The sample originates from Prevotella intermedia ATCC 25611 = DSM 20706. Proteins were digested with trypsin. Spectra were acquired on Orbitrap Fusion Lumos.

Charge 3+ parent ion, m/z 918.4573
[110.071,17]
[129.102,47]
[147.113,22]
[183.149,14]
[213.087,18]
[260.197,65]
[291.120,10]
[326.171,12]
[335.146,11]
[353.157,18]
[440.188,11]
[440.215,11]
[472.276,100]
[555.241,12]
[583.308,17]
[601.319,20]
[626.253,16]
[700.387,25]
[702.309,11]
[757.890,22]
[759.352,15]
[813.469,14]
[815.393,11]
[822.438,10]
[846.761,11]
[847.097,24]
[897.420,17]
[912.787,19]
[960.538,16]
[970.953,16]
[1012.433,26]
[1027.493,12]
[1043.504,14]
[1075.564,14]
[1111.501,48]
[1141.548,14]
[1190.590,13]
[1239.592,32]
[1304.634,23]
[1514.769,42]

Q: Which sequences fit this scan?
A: NTHSGEKEEVKPLNDDFIVEPDLK (confidence 99%)

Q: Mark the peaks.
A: {"immonium H": 110.071, "y1-H2O": 129.102, "y1": 147.113, "PD internal": 213.087, "y2": 260.197, "VEP internal": 326.171, "b3-H2O": 335.146, "b3": 353.157, "b4": 440.188, "PLND internal": 440.215, "y4": 472.276, "PLNDD internal": 555.241, "y5-H2O": 583.308, "y5": 601.319, "b6": 626.253, "y6": 700.387, "PLNDDF internal": 702.309, "y13++": 757.890, "y7": 813.469, "y22+++": 846.761, "y22+++ isotope": 847.097, "b16++": 897.420, "parent-NH3+++": 912.787, "y8": 960.538, "b17++": 970.953, "b9": 1012.433, "b18++": 1027.493, "y9": 1075.564, "b10": 1111.501, "b20++": 1141.548, "y10": 1190.590, "b11": 1239.592, "y11": 1304.634, "y13": 1514.769}